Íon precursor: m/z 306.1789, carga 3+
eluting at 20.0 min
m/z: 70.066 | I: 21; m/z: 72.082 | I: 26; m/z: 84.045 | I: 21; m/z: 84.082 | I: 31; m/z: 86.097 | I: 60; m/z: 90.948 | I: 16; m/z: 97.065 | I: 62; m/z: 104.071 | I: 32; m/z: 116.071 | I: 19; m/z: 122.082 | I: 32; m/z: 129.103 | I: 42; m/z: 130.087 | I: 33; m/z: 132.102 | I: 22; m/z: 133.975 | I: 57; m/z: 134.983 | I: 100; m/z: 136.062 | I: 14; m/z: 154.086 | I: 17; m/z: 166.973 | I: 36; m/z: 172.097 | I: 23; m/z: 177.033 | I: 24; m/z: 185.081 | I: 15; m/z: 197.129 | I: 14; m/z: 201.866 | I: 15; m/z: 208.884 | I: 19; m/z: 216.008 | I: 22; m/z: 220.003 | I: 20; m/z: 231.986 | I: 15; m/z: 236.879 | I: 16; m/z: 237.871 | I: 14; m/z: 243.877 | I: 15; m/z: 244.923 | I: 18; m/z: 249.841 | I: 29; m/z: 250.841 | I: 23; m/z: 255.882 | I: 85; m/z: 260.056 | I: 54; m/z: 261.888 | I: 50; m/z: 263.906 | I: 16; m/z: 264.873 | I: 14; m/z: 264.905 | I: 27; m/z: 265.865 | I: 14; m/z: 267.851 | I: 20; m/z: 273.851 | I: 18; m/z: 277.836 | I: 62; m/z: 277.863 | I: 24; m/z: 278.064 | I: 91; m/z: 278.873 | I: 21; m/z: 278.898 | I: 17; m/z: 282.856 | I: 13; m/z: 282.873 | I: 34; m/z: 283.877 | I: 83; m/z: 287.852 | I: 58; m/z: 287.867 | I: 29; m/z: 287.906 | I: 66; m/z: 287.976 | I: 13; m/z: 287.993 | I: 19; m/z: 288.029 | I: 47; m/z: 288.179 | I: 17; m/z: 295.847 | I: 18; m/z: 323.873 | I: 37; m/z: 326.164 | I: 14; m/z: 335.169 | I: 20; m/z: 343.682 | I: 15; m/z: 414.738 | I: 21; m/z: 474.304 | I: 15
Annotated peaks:
y(1)+: 132.102
y(4)+: 474.304
b(6)++: 343.682
b(6)-NH3++: 335.169
V immonium: 72.082
E-H2O immonium: 84.045
K-NH3 immonium: 84.082
L/I immonium: 86.097
Plausible peptides:
  KEQGSRVL, fairly high
PTMs: none; Elemental formula: C38H69N13O13; Monoisotopic mass: 915.5138 Da; Precursor mass error: +1.2 ppm; Intensity explained: 11%; Bonds covered: 3 of 7; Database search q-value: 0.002

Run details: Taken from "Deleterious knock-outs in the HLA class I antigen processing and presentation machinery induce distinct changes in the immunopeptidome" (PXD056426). Origin (species): Homo sapiens. Sample details: strain: HAP1; material: cultured cells; extract: HLA class I immunopeptides (W6/32 immunoprecipitation). Protease treatment was omitted before the peptides were measured. The peptide ions were fragmented by HCD; the mass spectrometer was Q Exactive HF.